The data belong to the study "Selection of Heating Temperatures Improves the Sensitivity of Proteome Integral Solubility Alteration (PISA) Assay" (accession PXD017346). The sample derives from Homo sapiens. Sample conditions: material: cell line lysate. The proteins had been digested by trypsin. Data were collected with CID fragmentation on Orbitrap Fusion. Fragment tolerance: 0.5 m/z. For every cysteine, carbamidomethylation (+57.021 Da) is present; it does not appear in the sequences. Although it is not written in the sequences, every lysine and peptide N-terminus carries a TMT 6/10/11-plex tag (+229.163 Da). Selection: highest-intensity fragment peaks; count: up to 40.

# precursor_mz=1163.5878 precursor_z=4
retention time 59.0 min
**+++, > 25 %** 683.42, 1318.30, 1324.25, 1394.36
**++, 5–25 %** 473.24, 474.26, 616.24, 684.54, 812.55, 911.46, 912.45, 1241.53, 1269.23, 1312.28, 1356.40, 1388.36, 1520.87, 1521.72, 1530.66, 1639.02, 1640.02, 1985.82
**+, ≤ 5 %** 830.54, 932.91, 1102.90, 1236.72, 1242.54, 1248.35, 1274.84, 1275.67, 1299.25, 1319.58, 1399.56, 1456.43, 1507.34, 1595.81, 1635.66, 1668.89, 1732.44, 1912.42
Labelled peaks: 473.24 = y2 +PK, 683.42 = y4 +PI, 830.54 = y5 +F, 1318.30 = y9, 1399.56 = y20^2, 1507.34 = y22^2 +DT, 616.24 = b4, 911.46 = b7 +PVV, 1236.72 = b10 +PDL, 474.26 = y2 13C, 684.54 = y4 13C, 912.45 = b7 13C
Candidate: DTVAPVVPDLSSDIDTSNFDDLEEDKGEEETFPIPK
P(correct): 90%
Runners-up: n/a
Modified residues: only the fixed ones | Elemental formula: C196[13C]12H323N42[15N]3O74 | Calculated mass: 4650.3209 Da | Matched intensity: 53% | Source protein: Rho-associated protein kinase 1 (ROCK1, Q13464) | Residues: 350-385 | Protein's organism: Homo sapiens | Measured neutral mass: 4650.322 Da | Order taken from the database: D1-A4, P5-V7, P8-L10, S11-I14, D15-T16, S17-G27, E28-T31, P33-I34, P35-K36